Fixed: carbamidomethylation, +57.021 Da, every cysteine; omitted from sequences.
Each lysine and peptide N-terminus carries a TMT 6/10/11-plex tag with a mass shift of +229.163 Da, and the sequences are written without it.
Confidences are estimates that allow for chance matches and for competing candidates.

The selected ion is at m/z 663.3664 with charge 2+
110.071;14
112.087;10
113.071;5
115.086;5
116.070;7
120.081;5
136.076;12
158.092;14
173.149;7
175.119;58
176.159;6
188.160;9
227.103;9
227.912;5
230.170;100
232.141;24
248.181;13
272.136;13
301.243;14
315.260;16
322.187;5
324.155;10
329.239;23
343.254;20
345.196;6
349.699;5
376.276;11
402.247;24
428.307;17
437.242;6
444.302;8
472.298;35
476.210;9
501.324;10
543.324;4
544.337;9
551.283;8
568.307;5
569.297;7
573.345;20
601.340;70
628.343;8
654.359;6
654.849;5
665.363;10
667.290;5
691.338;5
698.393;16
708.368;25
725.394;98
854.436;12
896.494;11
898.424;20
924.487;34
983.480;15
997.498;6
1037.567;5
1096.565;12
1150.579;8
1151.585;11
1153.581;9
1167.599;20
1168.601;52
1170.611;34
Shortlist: {"LEEPPELNR": 0.99}
Formula: C55[13C]4H97N14[15N]O19; Monoisotopic mass: 1324.7190 Da; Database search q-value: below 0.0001; Organism: Homo sapiens; Order not fixed by the main ion series: P5-E6
Labelled peaks: 175.119 y1, 402.247 y3, 628.343 y5, 725.394 y6, 854.436 y7, 983.480 y8, 343.254 b1, 472.298 b2, 601.340 b3, 698.393 b4, 924.487 b6, 1037.567 b7, 158.092 y1-NH3, 272.136 y2-NH3, 708.368 y6-NH3, 315.260 a1, 444.302 a2, 573.345 a3, 896.494 a6, 654.359 p-H2O 2+, 654.849 p-NH3 2+, 227.103 internal-EP, 324.155 internal-EPP, 437.242 internal-PPEL, 551.283 internal-PPELN, 112.087 imm. R-NH3, 230.170 tag ion

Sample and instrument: Sample organism: Homo sapiens. Recorded for this sample: strain: HEK293; material: cell lysate; treatment: anti-myc co-immunoprecipitation (PMP22 bait); extract: anti-myc immunoprecipitate; method: TMT 6-plex, MudPIT LC-MS/MS. Enzymatic digestion was performed using trypsin. Fragmentation: HCD.